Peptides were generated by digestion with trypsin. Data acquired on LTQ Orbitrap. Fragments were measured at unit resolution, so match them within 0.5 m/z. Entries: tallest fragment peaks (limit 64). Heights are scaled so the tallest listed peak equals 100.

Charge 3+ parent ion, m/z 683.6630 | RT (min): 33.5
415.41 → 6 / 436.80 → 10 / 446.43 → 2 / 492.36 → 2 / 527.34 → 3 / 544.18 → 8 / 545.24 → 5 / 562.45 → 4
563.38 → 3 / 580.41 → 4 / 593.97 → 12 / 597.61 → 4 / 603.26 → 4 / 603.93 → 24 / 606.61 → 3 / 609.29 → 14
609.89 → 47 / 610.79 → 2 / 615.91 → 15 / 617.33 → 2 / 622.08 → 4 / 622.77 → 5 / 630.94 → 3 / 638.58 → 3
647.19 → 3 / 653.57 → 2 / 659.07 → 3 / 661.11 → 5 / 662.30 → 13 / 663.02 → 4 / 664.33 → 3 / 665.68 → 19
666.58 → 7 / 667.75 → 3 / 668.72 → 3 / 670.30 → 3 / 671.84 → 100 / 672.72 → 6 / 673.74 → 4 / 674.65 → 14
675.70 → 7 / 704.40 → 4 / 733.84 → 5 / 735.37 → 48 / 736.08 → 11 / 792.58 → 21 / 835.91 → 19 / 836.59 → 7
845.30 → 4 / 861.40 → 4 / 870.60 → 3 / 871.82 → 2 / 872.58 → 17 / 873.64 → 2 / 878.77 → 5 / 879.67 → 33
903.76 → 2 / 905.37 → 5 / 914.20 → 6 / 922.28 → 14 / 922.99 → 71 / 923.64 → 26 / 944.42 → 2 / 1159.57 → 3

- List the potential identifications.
  GFSSSNPSVVSQPASSDPHR(+6)
Estimated confidence: very strong

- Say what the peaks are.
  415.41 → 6 ? / 436.80 → 10 y8 2+ / 446.43 → 2 ? / 492.36 → 2 ? / 527.34 → 3 ? / 544.18 → 8 y10 2+ / 545.24 → 5 ? / 562.45 → 4 ?
563.38 → 3 ? / 580.41 → 4 ? / 593.97 → 12 y11 2+ / 597.61 → 4 ? / 603.26 → 4 ? / 603.93 → 24 ? / 606.61 → 3 ? / 609.29 → 14 ?
609.89 → 47 y18-H2O 3+ / 610.79 → 2 ? / 615.91 → 15 y18 3+ / 617.33 → 2 y5 / 622.08 → 4 ? / 622.77 → 5 ? / 630.94 → 3 ? / 638.58 → 3 ?
647.19 → 3 ? / 653.57 → 2 ? / 659.07 → 3 ? / 661.11 → 5 ? / 662.30 → 13 ? / 663.02 → 4 ? / 664.33 → 3 ? / 665.68 → 19 ?
666.58 → 7 ? / 667.75 → 3 ? / 668.72 → 3 ? / 670.30 → 3 ? / 671.84 → 100 ? / 672.72 → 6 ? / 673.74 → 4 ? / 674.65 → 14 ?
675.70 → 7 ? / 704.40 → 4 y6 / 733.84 → 5 ? / 735.37 → 48 y14 2+ / 736.08 → 11 ? / 792.58 → 21 y15 2+ / 835.91 → 19 y16 2+ / 836.59 → 7 ?
845.30 → 4 ? / 861.40 → 4 ? / 870.60 → 3 ? / 871.82 → 2 ? / 872.58 → 17 y8 / 873.64 → 2 y8 iso1 / 878.77 → 5 ? / 879.67 → 33 y17 2+
903.76 → 2 ? / 905.37 → 5 ? / 914.20 → 6 ? / 922.28 → 14 ? / 922.99 → 71 y18 2+ / 923.64 → 26 ? / 944.42 → 2 ? / 1159.57 → 3 ?

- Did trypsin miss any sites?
  No missed sites.

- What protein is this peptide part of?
  Disabled homolog 2 (Dab2, P98078), residues 739 to 758.

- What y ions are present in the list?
  y5, y6, y8, y10, y11, y14, y15, y16, y17 and y18.